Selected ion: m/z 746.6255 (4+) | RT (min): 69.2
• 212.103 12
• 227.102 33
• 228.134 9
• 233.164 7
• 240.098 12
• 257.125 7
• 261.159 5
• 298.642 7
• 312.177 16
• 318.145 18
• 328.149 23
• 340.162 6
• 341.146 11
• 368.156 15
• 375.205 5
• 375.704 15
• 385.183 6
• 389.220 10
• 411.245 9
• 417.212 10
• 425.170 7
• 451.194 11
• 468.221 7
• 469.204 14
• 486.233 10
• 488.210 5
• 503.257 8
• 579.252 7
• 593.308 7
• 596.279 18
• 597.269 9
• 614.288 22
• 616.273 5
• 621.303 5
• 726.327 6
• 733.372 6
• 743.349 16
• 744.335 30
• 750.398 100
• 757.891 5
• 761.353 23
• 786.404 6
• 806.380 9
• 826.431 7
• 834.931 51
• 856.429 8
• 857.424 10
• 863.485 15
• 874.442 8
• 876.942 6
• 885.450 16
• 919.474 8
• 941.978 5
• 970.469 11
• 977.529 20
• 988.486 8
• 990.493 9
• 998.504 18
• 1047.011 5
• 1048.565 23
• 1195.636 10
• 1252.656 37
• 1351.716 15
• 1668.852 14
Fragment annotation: 312.177 y2, 411.245 y3, 750.398 y6, 375.704 y6(2+), 863.485 y7, 977.529 y8, 1048.565 y9, 1195.636 y10, 1252.656 y11, 1351.716 y12, 757.891 y13(2+), 786.404 y14(2+), 1668.852 y15, 834.931 y15(2+), 885.450 y16(2+), 998.504 y18(2+), 257.125 b2, 385.183 b3, 486.233 b4, 614.288 b5, 761.353 b6, 874.442 b7, 988.486 b8, 733.372 y6-NH3, 826.431 y15-NH3(2+), 876.942 y16-NH3(2+), 1047.011 y19-NH3(2+), 240.098 b2-NH3, 368.156 b3-NH3, 468.221 b4-H2O, 469.204 b4-NH3, 596.279 b5-H2O, 597.269 b5-NH3, 743.349 b6-H2O, 744.335 b6-NH3, 856.429 b7-H2O, 857.424 b7-NH3, 970.469 b8-H2O, 212.103 int. NP, 227.102 int. PE, 228.134 int. IN, 233.164 int. FI-CO, 261.159 int. FI, 318.145 int. PGY, 328.149 int. PET, 340.162 int. PNQ, 341.146 int. NPE, 375.205 int. FIN, 389.220 int. QFI, 417.212 int. PGYV, 503.257 int. QFIN, 621.303 int. PGYVGF
Assignment: QQQTQFINPETPGYVGFANLPNQVHR (99%)
PTMs: none
Formula: C133H199N39O40
Calculated mass: 2982.4737 Da
Mass error: -0.3 ppm
Bonds covered: 20 of 25
Source protein: Septin-2 (SEPTIN2, Q2NKY7)
Position in protein: 4-29
Organism: Bos taurus
Measured neutral mass: 2982.473 Da

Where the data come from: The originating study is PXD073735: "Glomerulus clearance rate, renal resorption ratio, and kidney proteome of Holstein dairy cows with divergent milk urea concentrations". The material is from Bos taurus. Sample details: strain: German Holstein; material: kidney cortex and medulla; medium: total mixed ration, 15% crude protein. Protease for the digest: trypsin. The instrument used was Q Exactive HF.